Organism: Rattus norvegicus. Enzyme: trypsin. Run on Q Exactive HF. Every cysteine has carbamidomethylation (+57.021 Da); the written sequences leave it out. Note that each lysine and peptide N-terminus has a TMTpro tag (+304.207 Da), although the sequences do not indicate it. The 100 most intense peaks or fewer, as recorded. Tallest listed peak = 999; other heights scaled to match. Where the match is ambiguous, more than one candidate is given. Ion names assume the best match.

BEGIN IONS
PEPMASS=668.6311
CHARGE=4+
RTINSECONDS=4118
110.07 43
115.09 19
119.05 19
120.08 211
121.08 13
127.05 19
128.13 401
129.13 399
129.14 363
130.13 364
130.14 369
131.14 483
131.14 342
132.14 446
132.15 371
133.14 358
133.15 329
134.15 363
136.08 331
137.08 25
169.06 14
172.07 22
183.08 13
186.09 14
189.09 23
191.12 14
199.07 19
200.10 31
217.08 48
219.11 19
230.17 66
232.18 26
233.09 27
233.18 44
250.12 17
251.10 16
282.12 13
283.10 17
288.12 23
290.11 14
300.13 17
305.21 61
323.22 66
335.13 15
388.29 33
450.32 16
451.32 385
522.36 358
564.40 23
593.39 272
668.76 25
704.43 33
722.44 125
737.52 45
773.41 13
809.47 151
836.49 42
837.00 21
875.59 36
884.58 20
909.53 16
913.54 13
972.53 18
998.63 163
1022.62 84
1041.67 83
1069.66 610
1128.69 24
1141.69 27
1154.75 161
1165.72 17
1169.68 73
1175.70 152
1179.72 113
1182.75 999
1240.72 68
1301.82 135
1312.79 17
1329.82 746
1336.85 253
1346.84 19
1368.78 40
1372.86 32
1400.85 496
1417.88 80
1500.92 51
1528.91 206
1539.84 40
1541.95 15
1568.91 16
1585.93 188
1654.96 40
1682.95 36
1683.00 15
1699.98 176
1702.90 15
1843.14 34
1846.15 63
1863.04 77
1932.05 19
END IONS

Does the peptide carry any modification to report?
No reportable modification.

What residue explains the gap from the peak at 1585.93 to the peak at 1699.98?
The distance between the peaks is 114.05, which fits the residue mass of asparagine (N), 114.04.

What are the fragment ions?
451.32 -> y1, 522.36 -> y2, 593.39 -> y3, 722.44 -> y4, 809.47 -> y5, 972.53 -> y6, 737.52 -> b1, 884.58 -> b2, 998.63 -> b3, 1069.66 -> b4, 1182.75 -> b5, 1329.82 -> b6, 1400.85 -> b7, 1528.91 -> b8, 1585.93 -> b9, 1699.98 -> b10, 1863.04 -> b11, 704.43 -> y4-H2O, 1165.72 -> b5-NH3, 1312.79 -> b6-NH3, 1568.91 -> b9-NH3, 1682.95 -> b10-NH3, 1932.05 -> b12-H2O, 1041.67 -> a4, 1154.75 -> a5, 1301.82 -> a6, 1372.86 -> a7, 1500.92 -> a8, 172.07 -> GN internal, 186.09 -> NA internal, 189.09 -> SE-CO internal, 191.12 -> FA-CO internal, 199.07 -> SE-H2O internal, 200.10 -> AQ internal, 217.08 -> SE internal, 219.11 -> FA internal, 233.09 -> YS-H2O internal, 251.10 -> YS internal, 288.12 -> SEA internal, 300.13 -> QGN internal, 335.13 -> GNY internal, 120.08 -> imm F, 136.08 -> imm Y, 305.21 -> intact tag, 128.13 -> reporter, 129.13 -> reporter, 129.14 -> reporter, 130.13 -> reporter, 130.14 -> reporter, 131.14 -> reporter, 131.14 -> reporter, 132.14 -> reporter, 132.15 -> reporter, 133.14 -> reporter, 133.15 -> reporter, 134.15 -> reporter, 121.08 -> imm F isotope, 137.08 -> imm Y isotope

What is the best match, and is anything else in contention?
KFNALFAQGNYSEAAK
Assignment confidence: high, 99%

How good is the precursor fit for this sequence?
Against the calculated m/z of 668.6311, the error is +0.1 ppm.

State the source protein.
Clathrin heavy chain 1 (Cltc, P11442), residues 367 to 382.